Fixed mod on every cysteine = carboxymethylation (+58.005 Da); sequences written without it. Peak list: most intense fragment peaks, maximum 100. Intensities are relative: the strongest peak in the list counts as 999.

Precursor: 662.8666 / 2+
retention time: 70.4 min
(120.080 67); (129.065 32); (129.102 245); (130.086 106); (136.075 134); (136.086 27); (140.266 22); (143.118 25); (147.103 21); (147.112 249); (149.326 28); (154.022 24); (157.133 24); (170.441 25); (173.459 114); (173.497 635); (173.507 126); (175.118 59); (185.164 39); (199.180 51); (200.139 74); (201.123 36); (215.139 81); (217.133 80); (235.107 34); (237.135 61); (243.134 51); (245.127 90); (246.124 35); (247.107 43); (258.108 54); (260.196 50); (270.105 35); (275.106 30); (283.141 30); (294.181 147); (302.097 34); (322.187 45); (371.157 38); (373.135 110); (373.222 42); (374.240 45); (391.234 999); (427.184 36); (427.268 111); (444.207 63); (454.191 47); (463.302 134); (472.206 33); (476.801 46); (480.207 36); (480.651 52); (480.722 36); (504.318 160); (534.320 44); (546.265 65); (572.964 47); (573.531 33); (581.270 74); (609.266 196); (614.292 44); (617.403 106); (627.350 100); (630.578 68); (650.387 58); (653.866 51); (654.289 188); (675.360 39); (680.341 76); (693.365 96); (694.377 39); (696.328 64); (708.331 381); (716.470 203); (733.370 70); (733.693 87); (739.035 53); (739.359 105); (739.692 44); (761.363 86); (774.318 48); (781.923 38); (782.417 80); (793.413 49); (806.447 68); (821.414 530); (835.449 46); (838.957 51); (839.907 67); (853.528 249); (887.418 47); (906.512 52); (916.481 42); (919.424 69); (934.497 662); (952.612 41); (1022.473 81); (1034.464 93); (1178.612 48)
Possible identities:
  AGEDVHVLIPFK (prob. 99%)
Mods: none
Precursor mass error: -0.0 ppm
Explained intensity: 57%
Bonds covered: 11 of 11
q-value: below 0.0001
Precursor neutral mass: 1323.719 Da
Ions assigned: 120.080 [immonium F], 129.065 [b2], 129.102 [y1-H2O], 130.086 [y1-NH3], 147.112 [y1], 217.133 [int. PF-CO], 237.135 [int. VH], 245.127 [int. PF], 258.108 [b3], 294.181 [y2], 302.097 [int. GED], 373.135 [b4], 373.222 [y3-H2O], 391.234 [y3], 427.268 [y7(2+)], 444.207 [a5], 454.191 [b5-H2O], 463.302 [int. HVLI], 472.206 [b5], 476.801 [y8(2+)], 504.318 [y4], 534.320 [y9(2+)], 581.270 [a6], 609.266 [b6], 617.403 [y5], 627.350 [y11(2+)], 653.866 [precursor-H2O(2+)], 708.331 [b7], 716.470 [y6], 821.414 [b8], 853.528 [y7], 916.481 [b9-H2O], 934.497 [b9], 1178.612 [b11]

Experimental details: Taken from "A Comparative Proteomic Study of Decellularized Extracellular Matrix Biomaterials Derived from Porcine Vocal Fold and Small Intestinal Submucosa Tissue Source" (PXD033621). Taxonomy: Sus scrofa. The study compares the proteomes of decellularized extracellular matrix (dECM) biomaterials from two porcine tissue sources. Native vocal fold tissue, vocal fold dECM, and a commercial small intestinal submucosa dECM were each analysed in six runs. Sample details: material: vocal fold; treatment: decellularized. Protease: trypsin. Data were collected on Orbitrap Fusion.